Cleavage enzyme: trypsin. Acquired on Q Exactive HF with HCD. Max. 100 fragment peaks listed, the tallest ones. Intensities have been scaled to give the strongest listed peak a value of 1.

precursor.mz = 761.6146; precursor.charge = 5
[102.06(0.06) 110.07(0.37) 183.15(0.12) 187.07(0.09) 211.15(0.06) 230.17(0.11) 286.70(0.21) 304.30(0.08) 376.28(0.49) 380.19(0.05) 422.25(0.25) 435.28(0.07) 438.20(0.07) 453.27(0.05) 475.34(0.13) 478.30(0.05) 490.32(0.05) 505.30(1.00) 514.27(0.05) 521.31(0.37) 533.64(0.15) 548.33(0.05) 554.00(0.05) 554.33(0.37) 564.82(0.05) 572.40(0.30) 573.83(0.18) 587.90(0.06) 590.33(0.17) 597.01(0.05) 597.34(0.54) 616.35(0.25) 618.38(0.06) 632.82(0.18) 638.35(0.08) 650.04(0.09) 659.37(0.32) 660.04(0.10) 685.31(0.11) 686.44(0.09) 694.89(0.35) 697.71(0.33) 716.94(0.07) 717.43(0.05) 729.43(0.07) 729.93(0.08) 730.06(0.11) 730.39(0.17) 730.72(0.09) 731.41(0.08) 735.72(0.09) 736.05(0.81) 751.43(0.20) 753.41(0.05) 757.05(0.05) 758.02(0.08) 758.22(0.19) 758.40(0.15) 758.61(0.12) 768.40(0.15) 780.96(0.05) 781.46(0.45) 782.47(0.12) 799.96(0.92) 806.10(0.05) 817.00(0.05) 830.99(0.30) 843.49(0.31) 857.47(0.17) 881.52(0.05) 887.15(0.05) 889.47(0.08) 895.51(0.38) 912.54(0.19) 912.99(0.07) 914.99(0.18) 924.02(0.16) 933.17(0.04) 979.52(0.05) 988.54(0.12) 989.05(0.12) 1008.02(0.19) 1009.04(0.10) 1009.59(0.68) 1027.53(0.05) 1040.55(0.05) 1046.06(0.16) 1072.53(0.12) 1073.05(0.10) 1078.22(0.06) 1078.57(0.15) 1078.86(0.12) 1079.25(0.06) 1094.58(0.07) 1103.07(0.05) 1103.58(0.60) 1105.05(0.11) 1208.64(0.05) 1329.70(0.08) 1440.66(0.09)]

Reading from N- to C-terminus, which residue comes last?
K = lysine.

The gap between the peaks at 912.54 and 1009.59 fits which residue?
Subtraction gives 97.05, which matches the residue mass of proline (P) (97.05).

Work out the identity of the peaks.
mz,ion
376.28,y1
475.34,y2
572.40,y3
286.70,y3(2+)
686.44,y4
912.54,y6
1009.59,y7
505.30,y7(2+)
573.83,y8(2+)
638.35,y9(2+)
694.89,y10(2+)
751.43,y11(2+)
799.96,y12(2+)
533.64,y12(3+)
857.47,y13(2+)
914.99,y14(2+)
979.52,y15(2+)
1008.02,y16(2+)
1072.53,y17(2+)
587.90,b4(2+)
435.28,b5(3+)
716.94,b6(2+)
478.30,b6(3+)
781.46,b7(2+)
521.31,b7(3+)
830.99,b8(2+)
554.33,b8(3+)
895.51,b9(2+)
597.34,b9(3+)
924.02,b10(2+)
616.35,b10(3+)
988.54,b11(2+)
659.37,b11(3+)
1046.06,b12(2+)
697.71,b12(3+)
1103.58,b13(2+)
736.05,b13(3+)
768.40,b14(3+)
1208.64,b15(2+)
806.10,b15(3+)
1329.70,b17(2+)
1078.22,b22(3+)
564.82,y8-H2O(2+)
1094.58,b13-H2O(2+)
758.02,parent-H2O(5+)
758.22,parent-NH3(5+)
183.15,internal-PI-CO
187.07,internal-EG
211.15,internal-PI
380.19,internal-LEH
438.20,internal-PPEN
453.27,internal-PILE
590.33,internal-PILEH
102.06,Imm-E
110.07,Imm-H
230.17,cleaved tag

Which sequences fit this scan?
[+229.1629]-K[+229.1629]K[+229.1629]TEEEEVEGEDDPILEHPPENPVK[+229.1629] (confidence 0.99)

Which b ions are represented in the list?
b4, b5, b6, b7, b8, b9, b10, b11, b12, b13, b14, b15, b17 and b22.

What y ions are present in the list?
y1, y2, y3, y4, y6, y7, y8, y9, y10, y11, y12, y13, y14, y15, y16 and y17.

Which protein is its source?
Protein IMPACT (Impact, Q5GFD9), residues 128 to 152.